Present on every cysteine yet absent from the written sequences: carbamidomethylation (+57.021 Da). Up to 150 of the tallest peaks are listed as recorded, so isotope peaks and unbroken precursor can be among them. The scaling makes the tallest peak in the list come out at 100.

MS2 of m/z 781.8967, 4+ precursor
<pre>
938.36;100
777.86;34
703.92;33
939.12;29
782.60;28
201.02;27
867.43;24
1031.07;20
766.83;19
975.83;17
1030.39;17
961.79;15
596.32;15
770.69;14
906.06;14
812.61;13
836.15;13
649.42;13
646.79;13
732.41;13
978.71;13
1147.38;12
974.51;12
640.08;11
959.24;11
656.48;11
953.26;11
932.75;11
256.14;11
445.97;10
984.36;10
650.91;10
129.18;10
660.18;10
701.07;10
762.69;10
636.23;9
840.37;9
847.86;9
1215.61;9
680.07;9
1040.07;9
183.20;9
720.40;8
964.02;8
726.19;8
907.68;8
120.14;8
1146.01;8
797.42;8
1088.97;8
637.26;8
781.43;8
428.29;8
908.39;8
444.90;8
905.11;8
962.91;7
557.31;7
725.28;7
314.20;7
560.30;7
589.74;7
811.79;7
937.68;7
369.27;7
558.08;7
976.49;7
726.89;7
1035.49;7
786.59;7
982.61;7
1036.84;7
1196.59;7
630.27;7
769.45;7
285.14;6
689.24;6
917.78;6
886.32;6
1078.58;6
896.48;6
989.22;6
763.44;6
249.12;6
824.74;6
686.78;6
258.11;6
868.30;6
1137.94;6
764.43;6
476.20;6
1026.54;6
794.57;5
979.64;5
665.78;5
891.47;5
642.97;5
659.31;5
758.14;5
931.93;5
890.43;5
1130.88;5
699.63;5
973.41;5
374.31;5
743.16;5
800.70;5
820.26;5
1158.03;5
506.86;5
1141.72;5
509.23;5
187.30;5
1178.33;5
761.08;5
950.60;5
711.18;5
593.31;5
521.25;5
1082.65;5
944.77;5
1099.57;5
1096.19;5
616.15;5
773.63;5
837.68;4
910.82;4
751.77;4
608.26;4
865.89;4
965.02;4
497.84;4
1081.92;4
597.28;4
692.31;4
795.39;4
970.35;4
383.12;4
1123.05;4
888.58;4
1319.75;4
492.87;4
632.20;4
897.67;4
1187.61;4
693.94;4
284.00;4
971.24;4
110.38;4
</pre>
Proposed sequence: EALPDAHVEIKDLAGDGDHYAATVISAAFK (prob. 0.99)
Modifications: none | Precursor error: +2.0 ppm | Matched intensity: 13% | Bond coverage: 11 of 29 | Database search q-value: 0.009 | Residues the ladder does not order: E1-A2, P4-D5, A6-K11, A14-D18, A22-V24, I25-K30
Identified fragments:
120.14	immonium F
183.20	y3++ or b2-H2O
201.02	b2
314.20	b3
636.23	y6
640.08	y12++
660.18	b12++
847.86	y17++
867.43	y25+++
907.68	y9
961.79	y19++
975.83	y28+++
978.71	y10
979.64	y10 isotope
1141.72	y11

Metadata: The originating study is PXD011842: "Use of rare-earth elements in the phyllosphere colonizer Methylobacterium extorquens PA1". The sample derives from Methylorubrum extorquens PA1. Conditions of this sample: strain: PA1; material: bacterial cells. Enzyme used for proteolysis: trypsin. Peptides were fragmented with HCD and the spectra were recorded on Orbitrap Fusion. Low-resolution MS/MS; allow 0.5 m/z on fragment masses.